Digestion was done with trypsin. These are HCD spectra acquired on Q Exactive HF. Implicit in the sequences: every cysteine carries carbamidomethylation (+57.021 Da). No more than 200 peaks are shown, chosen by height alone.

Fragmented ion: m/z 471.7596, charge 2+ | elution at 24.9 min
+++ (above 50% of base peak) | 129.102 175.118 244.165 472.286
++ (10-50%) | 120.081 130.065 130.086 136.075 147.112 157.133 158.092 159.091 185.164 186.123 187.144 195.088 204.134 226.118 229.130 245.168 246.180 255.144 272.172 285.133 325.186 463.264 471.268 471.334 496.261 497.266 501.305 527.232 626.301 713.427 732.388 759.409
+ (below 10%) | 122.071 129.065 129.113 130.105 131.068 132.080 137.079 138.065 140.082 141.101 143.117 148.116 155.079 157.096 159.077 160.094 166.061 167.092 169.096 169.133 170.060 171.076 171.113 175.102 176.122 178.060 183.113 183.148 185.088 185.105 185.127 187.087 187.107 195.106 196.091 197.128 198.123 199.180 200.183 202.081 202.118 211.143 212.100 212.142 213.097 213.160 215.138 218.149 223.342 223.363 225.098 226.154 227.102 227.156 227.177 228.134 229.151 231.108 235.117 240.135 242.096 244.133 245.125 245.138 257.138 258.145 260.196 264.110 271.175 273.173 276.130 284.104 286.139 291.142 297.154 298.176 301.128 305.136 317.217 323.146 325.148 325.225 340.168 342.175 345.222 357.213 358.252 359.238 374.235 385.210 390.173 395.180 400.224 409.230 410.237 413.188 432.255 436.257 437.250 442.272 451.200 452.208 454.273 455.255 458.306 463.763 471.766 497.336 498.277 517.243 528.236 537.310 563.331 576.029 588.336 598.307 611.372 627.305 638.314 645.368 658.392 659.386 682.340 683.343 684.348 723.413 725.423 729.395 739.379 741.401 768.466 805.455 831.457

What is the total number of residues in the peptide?
Peptide length = 8 residues.

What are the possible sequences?
HFQNVLGK [99%]

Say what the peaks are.
Imm-F 120.081
y1-H2O 129.102
y1-NH3 130.086
y1 147.112
y1 isotope 148.116
y2-H2O 186.123
y2-NH3 187.107
y2 204.134
a2 257.138
a2 isotope 258.145
b2 285.133
b2 isotope 286.139
y3 317.217
b3-H2O 395.180
b3 413.188
b4 527.232
b4 isotope 528.236
a5 598.307
b5 626.301
b5 isotope 627.305
y6 658.392
b6 739.379
y7 805.455

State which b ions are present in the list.
b2, b3, b4, b5 and b6.

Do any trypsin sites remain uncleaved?
No site was missed.

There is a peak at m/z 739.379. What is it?
The annotation at m/z 739.379 is b6, which stands for the first 6 residues (HFQNVL), charge 1+.

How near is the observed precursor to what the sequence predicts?
The theoretical m/z is 471.7614, which gives an error of -3.9 ppm.